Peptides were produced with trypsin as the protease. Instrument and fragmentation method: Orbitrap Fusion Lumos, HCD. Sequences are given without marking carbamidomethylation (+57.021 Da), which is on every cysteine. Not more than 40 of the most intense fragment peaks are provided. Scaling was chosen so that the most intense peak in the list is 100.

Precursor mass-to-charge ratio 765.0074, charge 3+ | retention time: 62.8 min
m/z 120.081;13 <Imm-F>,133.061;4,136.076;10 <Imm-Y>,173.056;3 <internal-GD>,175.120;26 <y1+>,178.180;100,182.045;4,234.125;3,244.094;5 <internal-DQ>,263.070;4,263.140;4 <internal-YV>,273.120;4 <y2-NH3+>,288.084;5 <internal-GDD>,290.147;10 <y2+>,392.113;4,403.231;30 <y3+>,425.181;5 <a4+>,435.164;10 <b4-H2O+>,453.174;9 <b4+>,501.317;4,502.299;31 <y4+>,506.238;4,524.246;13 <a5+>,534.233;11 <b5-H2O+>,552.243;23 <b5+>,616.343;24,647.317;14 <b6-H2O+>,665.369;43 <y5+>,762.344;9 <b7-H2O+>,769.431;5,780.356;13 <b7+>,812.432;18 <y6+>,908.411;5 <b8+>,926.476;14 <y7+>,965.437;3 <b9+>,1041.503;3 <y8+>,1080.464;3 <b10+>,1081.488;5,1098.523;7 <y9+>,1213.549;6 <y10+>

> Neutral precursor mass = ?
2292.000 Da, the result of (m/z minus 1.00728) times 3.

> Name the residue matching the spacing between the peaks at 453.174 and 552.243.
They sit 99.069 apart, and that matches valine (V) (residue mass 99.068).

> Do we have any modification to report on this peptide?
No.

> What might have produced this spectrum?
EGEHVIDQGDDGDNFYVIDR
Conf.: 0.99

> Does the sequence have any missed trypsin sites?
No, none.

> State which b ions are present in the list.
b4, b5, b7, b8, b9 and b10.